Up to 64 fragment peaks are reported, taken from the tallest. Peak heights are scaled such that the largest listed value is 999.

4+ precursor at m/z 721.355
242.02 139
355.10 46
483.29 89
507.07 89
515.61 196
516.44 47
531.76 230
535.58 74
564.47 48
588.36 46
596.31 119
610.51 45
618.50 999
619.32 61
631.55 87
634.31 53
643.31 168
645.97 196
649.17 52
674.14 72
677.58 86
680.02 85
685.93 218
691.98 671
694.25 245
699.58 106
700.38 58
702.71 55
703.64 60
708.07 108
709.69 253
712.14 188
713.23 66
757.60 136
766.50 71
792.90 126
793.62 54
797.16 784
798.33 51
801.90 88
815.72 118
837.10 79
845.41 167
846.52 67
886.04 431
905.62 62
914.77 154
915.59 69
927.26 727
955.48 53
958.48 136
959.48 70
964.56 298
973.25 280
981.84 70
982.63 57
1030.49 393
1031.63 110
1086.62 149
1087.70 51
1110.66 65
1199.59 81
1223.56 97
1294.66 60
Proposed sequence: none found
Observed mass: 2881.391 Da

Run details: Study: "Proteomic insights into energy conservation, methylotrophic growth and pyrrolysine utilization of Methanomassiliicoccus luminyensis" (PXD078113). Sample: Methanomassiliicoccus luminyensis B10. The study compares the proteome of the hydrogen-dependent methylotrophic methanogen Methanomassiliicoccus luminyensis grown on different methyl substrates (methanol, methanol plus acetate, methanol plus trimethylamine, trimethylamine alone) in triplicate cultures. It examines methyltransferases, energy conservation complexes and pyrrolysine utilization, including amber codon readthrough. Experimental condition: strain: B10 (DSM 25720); material: cell pellet; medium: Mpt1 medium with 16.7 mM trimethylamine; setting: anoxic batch culture, H2/CO2 80:20, 37 °C, dark; time: early exponential growth phase; extract: whole-cell protein, SDS-PAGE in-gel digest. The proteins had been digested by trypsin. Instrument and fragmentation method: LTQ Orbitrap, CID. Fragment m/z values are accurate only to about 0.5.